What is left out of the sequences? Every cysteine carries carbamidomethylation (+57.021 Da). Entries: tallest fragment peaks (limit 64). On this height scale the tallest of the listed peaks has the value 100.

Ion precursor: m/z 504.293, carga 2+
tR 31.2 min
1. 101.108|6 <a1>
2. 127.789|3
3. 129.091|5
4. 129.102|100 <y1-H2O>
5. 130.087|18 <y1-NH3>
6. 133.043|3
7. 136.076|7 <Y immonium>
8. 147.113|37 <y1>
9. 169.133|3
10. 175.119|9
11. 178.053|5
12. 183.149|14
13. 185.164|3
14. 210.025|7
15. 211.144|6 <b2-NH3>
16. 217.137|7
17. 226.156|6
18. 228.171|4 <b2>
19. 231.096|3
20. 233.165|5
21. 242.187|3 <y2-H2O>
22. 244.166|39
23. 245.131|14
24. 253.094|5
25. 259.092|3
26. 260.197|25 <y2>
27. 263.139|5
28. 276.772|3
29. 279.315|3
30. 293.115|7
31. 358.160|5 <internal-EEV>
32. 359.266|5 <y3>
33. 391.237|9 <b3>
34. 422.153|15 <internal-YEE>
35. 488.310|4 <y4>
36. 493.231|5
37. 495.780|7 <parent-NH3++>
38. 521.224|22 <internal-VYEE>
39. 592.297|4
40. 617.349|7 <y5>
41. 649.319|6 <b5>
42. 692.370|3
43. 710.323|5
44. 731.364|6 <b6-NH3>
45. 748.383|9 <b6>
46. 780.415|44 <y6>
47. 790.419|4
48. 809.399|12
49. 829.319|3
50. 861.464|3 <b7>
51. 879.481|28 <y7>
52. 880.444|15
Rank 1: KVYEEVIK (prob. 99%)
Calculated monoisotopic mass: 1006.5699 Da
Explained intensity: 65%
Precursor neutral mass: 1006.571 Da

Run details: Cleaved with trypsin. Peptides were fragmented with HCD and the spectra were recorded on Q Exactive.